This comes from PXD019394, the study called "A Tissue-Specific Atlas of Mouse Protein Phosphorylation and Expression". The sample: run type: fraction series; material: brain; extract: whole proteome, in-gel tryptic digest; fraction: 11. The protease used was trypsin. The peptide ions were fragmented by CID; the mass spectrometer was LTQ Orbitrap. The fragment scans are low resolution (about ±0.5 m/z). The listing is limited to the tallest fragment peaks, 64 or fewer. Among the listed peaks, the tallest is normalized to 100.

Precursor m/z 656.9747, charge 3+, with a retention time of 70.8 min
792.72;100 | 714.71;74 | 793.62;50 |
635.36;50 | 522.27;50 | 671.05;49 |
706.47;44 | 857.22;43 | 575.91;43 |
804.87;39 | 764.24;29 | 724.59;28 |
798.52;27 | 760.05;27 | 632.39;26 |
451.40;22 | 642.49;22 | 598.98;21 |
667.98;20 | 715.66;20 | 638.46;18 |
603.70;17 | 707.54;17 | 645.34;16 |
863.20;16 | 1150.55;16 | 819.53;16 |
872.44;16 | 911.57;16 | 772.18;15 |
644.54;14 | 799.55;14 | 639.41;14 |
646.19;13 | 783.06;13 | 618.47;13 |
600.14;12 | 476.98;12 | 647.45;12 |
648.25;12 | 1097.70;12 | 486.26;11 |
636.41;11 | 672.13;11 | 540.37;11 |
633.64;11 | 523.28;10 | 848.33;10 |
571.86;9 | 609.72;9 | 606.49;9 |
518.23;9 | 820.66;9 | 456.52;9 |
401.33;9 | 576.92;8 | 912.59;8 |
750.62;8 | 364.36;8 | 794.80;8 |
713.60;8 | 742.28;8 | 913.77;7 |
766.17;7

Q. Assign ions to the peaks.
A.
- 451.40: y3
- 522.27: y4
- 635.36: y5
- 706.47: y6
- 819.53: y7
- 783.06: y14 2+
- 863.20: y15 2+
- 518.23: b4
- 540.37: b9 2+
- 1150.55: b10
- 575.91: b10 2+
- 632.39: b11 2+
- 667.98: b12 2+
- 724.59: b13 2+
- 760.05: b14 2+
- 523.28: y4 M+1
- 636.41: y5 M+1
- 707.54: y6 M+1
- 820.66: y7 M+1

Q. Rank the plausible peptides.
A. DEC[Carbamidomethyl]LQFTANALALAM[Oxidation]ER (confident, 99%)

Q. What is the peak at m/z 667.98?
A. The ion observed at m/z 667.98 is b12 2+. It represents the first 12 residues (DECLQFTANALA), charge 2+.